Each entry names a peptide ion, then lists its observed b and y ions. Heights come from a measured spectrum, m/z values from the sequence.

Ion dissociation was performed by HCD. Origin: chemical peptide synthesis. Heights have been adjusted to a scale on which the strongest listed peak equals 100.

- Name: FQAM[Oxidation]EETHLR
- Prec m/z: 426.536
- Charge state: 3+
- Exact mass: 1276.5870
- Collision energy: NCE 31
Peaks
784.395, 100 [y6]
526.310, 79 [y4]
655.352, 62 [y5]
175.119, 49 [y1]
425.262, 48 [y3]
288.203, 44 [y2]
466.219, 23 [y7(2+)]
276.134, 19 [b2]
501.737, 19 [y8(2+)]
263.658, 17 [y4(2+)]
213.135, 12 [y3(2+)]
392.701, 8 [y6(2+)]
347.171, 4 [b3]
931.430, 3 [y7]

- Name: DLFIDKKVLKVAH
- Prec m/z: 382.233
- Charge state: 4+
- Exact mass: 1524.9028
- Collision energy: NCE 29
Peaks
433.271, 100 [y11(3+)]
519.327, 78 [y9(2+)]
156.077, 65 [y1]
461.813, 36 [y8(2+)]
575.869, 36 [y10(2+)]
384.248, 27 [y10(3+)]
227.114, 24 [y2]
567.361, 24 [y5]
433.939, 20 [b11(3+)]
454.277, 20 [y4]
326.182, 19 [y3]
666.430, 18 [y6]
229.118, 17 [b2]
794.525, 13 [y7]
397.766, 11 [y7(2+)]
649.403, 8 [y11(2+)]
308.211, 7 [y8(3+)]
376.187, 7 [b3]
284.184, 7 [y5(2+)]
346.554, 5 [y9(3+)]
333.719, 5 [y6(2+)]
470.966, 4 [y12(3+)]
227.642, 3 [y4(2+)]
163.595, 2 [y3(2+)]
650.405, 1 [b11(2+)]
265.513, 1 [y7(3+)]

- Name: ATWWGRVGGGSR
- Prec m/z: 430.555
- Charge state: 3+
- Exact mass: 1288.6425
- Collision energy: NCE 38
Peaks
466.246, 100 [y9(2+)]
373.207, 44 [y8(2+)]
559.286, 36 [y10(2+)]
175.119, 32 [y1]
532.284, 28 [y6]
433.215, 26 [y5]
486.246, 13 [b9(2+)]
173.092, 9 [b2]
914.463, 9 [b8]
376.194, 4 [y4]
609.810, 3 [y11(2+)]

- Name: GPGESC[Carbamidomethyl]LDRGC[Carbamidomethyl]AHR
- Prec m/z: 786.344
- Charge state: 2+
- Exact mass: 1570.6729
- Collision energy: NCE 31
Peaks
175.119, 100 [y1]
1397.568, 73 [b13]
616.275, 59 [y10(2+)]
816.319, 29 [b8]
709.307, 26 [y12(2+)]
600.267, 19 [y5]
383.215, 10 [y3]
1260.510, 9 [b12]
312.178, 9 [y2]
341.146, 9 [b4]